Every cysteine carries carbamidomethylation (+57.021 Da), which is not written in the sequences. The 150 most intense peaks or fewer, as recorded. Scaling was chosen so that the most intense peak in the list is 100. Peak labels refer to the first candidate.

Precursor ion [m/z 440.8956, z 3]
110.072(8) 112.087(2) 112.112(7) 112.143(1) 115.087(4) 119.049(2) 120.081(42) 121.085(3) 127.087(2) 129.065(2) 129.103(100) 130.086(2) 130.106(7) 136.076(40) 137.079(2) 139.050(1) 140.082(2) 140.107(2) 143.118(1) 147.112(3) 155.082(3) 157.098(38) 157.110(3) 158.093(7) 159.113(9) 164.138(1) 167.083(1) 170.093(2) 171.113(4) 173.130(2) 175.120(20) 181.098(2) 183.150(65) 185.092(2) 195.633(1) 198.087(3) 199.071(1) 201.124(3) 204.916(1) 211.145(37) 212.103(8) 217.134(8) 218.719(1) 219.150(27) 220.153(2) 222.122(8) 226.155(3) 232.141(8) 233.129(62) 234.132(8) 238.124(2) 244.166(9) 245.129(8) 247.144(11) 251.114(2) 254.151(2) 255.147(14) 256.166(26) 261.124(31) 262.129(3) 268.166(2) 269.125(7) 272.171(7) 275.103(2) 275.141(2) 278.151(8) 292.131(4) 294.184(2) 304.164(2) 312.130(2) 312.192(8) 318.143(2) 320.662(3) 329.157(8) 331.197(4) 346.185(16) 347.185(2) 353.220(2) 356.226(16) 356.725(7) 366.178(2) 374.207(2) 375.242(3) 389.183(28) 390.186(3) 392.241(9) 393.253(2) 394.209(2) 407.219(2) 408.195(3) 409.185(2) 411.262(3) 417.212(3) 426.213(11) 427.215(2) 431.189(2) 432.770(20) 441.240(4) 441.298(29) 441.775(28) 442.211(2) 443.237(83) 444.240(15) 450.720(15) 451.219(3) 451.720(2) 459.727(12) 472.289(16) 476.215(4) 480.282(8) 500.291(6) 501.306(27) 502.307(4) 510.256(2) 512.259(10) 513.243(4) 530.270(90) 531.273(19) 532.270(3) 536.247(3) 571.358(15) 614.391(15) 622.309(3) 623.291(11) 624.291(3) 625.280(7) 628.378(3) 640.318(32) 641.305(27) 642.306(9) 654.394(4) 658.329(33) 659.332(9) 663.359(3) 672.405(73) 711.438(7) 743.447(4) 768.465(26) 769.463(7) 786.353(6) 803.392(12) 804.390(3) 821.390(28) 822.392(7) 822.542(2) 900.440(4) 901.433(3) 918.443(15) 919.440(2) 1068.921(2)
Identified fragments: y1 at 175.120 | y2 at 232.141 | y3 at 346.185 | y4 at 443.237 | y4²⁺ at 222.122 | y5 at 530.270 | y6 at 658.329 | y7 at 821.390 | y8 at 918.443 | y8²⁺ at 459.727 | b2 at 157.098 | b3 at 256.166 | b5 at 500.291 | y1-H2O at 157.110 | y1-NH3 at 158.093 | y3-NH3 at 329.157 | y4-NH3 at 426.213 | y5-H2O at 512.259 | y5-NH3 at 513.243 | y6-H2O at 640.318 | y6-NH3 at 641.305 | y6-H2O²⁺ at 320.662 | y8-H2O at 900.440 | y8-H2O²⁺ at 450.720 | a2 at 129.103 | int. SP-H2O at 167.083 | int. SP at 185.092 | int. PN at 212.103 | int. FP-CO at 217.134 | int. VF-CO at 219.150 | int. PY-CO at 233.129 | int. FP at 245.129 | int. VF at 247.144 | int. PY at 261.124 | int. PNG at 269.125 | int. YQ at 292.131 | int. PYQ at 389.183 | int. FPY at 408.195 | int. PYQS at 476.215 | imm. R-NH3 at 112.087 | imm. F at 120.081 | imm. Y at 136.076 | imm. F 13C at 121.085 | a2 13C at 130.106 | imm. Y 13C at 137.079 | int. VF-CO 13C at 220.153 | int. PY-CO 13C at 234.132 | int. PY 13C at 262.129 | y3 13C at 347.185 | int. PYQ 13C at 390.186 | y4-NH3 13C at 427.215 | y4 13C at 444.240 | y8-H2O²⁺ 13C at 451.219 | y8-H2O²⁺ 13C2 at 451.720 | y5 13C at 531.273 | y6-NH3 13C at 642.306 | y6 13C at 659.332 | y7 13C at 822.392 | y8 13C at 919.440
Interpretation: GVVFPYQSPNGR (99%)
Theoretical neutral mass: 1319.6622 Da | Mass error: +2.1 ppm | Backbone bonds with an ion: 10 of 11 | Neutral mass: 1319.665 Da | Order not shown by the fragments: G1-V2

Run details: The sample analysed here came from Homo sapiens. Proteins were proteolysed with trypsin. How were the ions fragmented? By HCD.